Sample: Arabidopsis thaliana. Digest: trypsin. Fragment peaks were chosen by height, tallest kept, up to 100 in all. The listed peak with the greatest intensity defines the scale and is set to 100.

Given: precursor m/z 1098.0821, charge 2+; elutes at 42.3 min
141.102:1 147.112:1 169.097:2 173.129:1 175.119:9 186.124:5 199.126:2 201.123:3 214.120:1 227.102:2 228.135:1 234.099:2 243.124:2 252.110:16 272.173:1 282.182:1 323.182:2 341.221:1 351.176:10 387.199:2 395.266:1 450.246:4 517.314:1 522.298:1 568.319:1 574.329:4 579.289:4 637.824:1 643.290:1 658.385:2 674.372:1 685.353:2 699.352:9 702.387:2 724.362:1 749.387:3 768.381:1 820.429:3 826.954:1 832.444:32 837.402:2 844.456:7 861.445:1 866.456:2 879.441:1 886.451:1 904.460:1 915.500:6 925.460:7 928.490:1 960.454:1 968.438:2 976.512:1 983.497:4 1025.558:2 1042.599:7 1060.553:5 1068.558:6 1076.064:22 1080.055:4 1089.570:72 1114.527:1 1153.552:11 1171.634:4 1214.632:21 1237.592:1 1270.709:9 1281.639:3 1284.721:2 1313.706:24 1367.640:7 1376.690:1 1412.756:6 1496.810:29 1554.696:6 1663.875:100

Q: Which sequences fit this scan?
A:
1) NVQGGSRPEVEQLVQGLAGTR (prob. 0.99)

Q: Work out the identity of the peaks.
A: 175.119 (y1), 186.124 (a2), 214.120 (b2), 387.199 (y4-NH3), 517.314 (y5), 574.329 (y6), 685.353 (y7-NH3), 699.352 (b7), 702.387 (y7), 826.954 (y15²⁺), 925.460 (b9), 1025.558 (y10-NH3), 1042.599 (y10), 1089.570 (parent-NH3²⁺), 1153.552 (b11), 1171.634 (y11), 1270.709 (y12), 1281.639 (b12), 1376.690 (b13-H2O), 1496.810 (y14)